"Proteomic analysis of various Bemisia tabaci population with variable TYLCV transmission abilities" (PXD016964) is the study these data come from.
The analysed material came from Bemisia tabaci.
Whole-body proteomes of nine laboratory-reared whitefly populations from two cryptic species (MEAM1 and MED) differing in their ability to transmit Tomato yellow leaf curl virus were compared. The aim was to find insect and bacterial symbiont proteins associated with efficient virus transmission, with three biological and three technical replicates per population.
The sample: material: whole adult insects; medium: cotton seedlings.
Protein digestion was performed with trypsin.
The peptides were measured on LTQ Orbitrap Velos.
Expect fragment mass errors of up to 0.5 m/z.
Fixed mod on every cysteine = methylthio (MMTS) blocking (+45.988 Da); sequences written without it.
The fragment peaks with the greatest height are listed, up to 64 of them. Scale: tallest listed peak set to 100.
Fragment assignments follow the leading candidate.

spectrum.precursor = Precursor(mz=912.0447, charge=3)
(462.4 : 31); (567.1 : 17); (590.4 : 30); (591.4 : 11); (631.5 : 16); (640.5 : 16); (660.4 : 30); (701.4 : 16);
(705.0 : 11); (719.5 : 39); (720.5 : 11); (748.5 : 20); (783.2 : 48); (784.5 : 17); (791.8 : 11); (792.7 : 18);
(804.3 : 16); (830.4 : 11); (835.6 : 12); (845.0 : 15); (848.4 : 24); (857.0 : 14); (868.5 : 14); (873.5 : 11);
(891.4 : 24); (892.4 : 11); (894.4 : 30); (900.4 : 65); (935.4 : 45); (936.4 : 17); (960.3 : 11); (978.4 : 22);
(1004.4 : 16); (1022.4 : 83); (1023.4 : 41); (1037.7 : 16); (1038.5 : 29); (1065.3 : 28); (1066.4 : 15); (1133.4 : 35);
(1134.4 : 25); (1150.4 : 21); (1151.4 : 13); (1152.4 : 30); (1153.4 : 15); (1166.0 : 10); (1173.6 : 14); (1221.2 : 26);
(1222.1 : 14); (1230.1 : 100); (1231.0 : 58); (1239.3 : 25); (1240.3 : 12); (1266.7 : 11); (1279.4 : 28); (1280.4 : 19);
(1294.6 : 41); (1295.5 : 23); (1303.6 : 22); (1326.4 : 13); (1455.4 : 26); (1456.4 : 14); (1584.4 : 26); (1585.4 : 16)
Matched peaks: 1230.1 = b24^2+ | 1022.4 = y9 | 900.4 = b18^2+ | 935.4 = y8 | 1294.6 = b25^2+ | 1023.4 = y9 iso1 | 719.5 = y6 | 1133.4 = y10-17 | 462.4 = y4 | 590.4 = y5 | 1152.4 = b12 | 660.4 = b6 | 1065.3 = b11 | 1279.4 = y11 | 1455.4 = b15 | 1584.4 = b16 | 1221.2 = b24-18^2+ | 1239.3 = b13 | 848.4 = y7 | 891.4 = b9 or b18-18^2+ | 978.4 = b10 | 1150.4 = y10 | 748.5 = y13^2+ | 1280.4 = y11 iso1 | 792.7 = b16^2+ | 936.4 = y8 iso1 | 804.3 = b8 | 640.5 = y11^2+ | 1004.4 = y9-18 | 1585.4 = b16 iso1 | 1153.4 = b12 iso1 | 1066.4 = b11 iso1 | 1173.6 = y22^2+ | 857.0 = b17^2+ | 1456.4 = b15 iso1 | 868.5 = y25^3+ | 1326.4 = b14 | 1151.4 = y10 iso1 | 1240.3 = b13 iso1 | 835.6 = y15^2+ | 960.3 = b10-18 | 591.4 = y5 iso1 | 720.5 = y6 iso1 | 1266.7 = y24^2+ | 791.8 = y14^2+ | 830.4 = y7-18 | 705.0 = y12^2+
Peptide call: MAADRDGSSSSSSSEEQSSEEKGEEK (0.99)
Error: -1.2 ppm; Explained intensity: 76%; Cleavages seen: 20 of 25; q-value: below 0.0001; Neutral mass: 2733.112 Da; Order not shown by the fragments: A3-D4, R5-D6, G7-S8, G23-E24